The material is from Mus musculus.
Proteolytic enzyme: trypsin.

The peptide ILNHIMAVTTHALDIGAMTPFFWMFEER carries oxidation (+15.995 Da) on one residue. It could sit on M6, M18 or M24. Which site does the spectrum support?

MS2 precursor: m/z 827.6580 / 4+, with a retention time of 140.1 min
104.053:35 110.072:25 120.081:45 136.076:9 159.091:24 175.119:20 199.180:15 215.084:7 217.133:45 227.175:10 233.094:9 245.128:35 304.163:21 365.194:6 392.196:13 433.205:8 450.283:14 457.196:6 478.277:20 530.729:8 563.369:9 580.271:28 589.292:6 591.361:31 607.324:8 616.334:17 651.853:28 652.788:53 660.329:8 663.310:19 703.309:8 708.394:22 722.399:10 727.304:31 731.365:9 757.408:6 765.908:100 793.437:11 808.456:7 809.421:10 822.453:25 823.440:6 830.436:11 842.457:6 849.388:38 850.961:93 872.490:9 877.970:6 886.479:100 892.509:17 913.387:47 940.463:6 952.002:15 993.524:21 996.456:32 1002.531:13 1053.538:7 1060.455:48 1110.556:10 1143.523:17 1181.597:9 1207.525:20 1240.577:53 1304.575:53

The modification is located at M24, i.e. ILNHIMAVTTHALDIGAMTPFFWM[+15.9949]FEER. M24 fits y9^2+ at 652.788, y7 at 1060.455 and y9 at 1304.575; the alternative, M18, fails to. What is seen for b14^2+ at 765.908, b16^2+ at 850.961 and b17^2+ at 886.479 fits M24 and does not fit M6.

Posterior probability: 0.99
Ion assignments: b14^2+ 765.908, b17^2+ 886.479, b16^2+ 850.961, y9-CH4SO 1240.577, y9^2+ 652.788, y9 1304.575, y7 1060.455, y6 913.387, internal PF-CO 217.133, imm(F) 120.081, y6-CH4SO 849.388, internal PF 245.128, imm(M) 104.053, y7-CH4SO 996.456, y5 727.304, b5 591.361, y4 580.271, b12^2+ 651.853, b15^2+ 822.453, imm(H) 110.072, imm(W) 159.091, b13^2+ 708.394, b19-H2O^2+ 993.524, y2 304.163, b4 478.277, y8 1207.525, y1 175.119, y5-CH4SO 663.310, y8-CH4SO 1143.523, b11^2+ 616.334, b8 892.509, a2 199.180, b18^2+ 952.002, a4 450.283, internal PFF 392.196, b19^2+ 1002.531, b7 793.437, b6 722.399, b2 227.175, a5 563.369, internal MT 233.094, y3 433.205, b11-H2O^2+ 607.324, y10^2+ 703.309, y7^2+ 530.729, internal MT-H2O 215.084, internal LNH 365.194, y6^2+ 457.196, b16-NH3^2+ 842.457, b17-NH3^2+ 877.970